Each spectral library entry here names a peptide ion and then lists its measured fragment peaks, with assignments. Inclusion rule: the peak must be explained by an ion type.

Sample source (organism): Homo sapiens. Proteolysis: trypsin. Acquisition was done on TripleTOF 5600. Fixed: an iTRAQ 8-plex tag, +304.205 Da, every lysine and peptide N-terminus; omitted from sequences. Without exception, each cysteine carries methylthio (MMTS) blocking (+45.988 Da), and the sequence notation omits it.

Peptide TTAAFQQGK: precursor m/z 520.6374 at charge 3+
101.072,0.048 (imm. Q)
276.136,0.124 (int. FQ)
305.210,0.110 (intact tag)
406.259,0.097 (b1)
451.312,0.167 (y1)
479.319,0.055 (a2)
489.297,0.186 (b2-H2O)
507.312,0.166 (b2)
508.339,0.453 (y2)
550.352,0.106 (a3)
560.335,0.135 (b3-H2O)
578.344,0.542 (b3)
618.382,0.070 (y3-H2O)
619.368,0.175 (y3-NH3)
621.386,0.058 (a4)
631.367,0.048 (b4-H2O)
636.399,0.131 (y3)
649.377,1.000 (b4)
747.425,0.059 (y4-NH3)
796.448,0.097 (b5)
924.504,0.051 (b6)
Confidence: near certain

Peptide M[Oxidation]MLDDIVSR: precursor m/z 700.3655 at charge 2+
474.302,1.000 (y4)
589.330,0.351 (y5)
668.368,0.916 (a3)
704.364,0.140 (y6)
948.480,0.140 (y8)
Confidence: very likely

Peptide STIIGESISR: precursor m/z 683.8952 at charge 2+
175.119,0.076 (y1)
245.125,0.029 (y2-NH3)
262.150,0.017 (y2)
305.212,0.026 (intact tag)
462.272,0.053 (y4)
493.292,0.029 (b2)
588.359,0.024 (b3-H2O)
606.375,0.041 (b3)
648.332,0.064 (y6)
743.403,0.019 (y7-H2O)
761.418,0.059 (y7)
874.512,0.027 (y8)
975.559,0.073 (y9)
1366.780,1.000 (prec)
Confidence: near certain

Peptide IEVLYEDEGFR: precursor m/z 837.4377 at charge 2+
158.093,0.100 (y1-NH3)
379.206,0.100 (y3)
418.296,0.134 (b1)
508.241,0.100 (y4)
646.401,0.174 (b3)
1051.579,0.050 (b6)
1239.559,0.050 (y10-NH3)
1256.576,0.199 (y10)
1673.862,1.000 (prec)
Confidence: near certain

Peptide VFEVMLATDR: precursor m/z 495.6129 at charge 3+
175.117,0.355 (y1)
305.211,0.186 (intact tag)
376.293,0.199 (a1)
391.195,0.199 (y3)
404.279,0.947 (b1)
462.223,0.471 (y4)
551.344,0.448 (b2)
575.314,0.897 (y5)
680.395,1.000 (b3)
706.368,0.328 (y6)
805.431,0.423 (y7)
910.514,0.100 (b5)
Confidence: very likely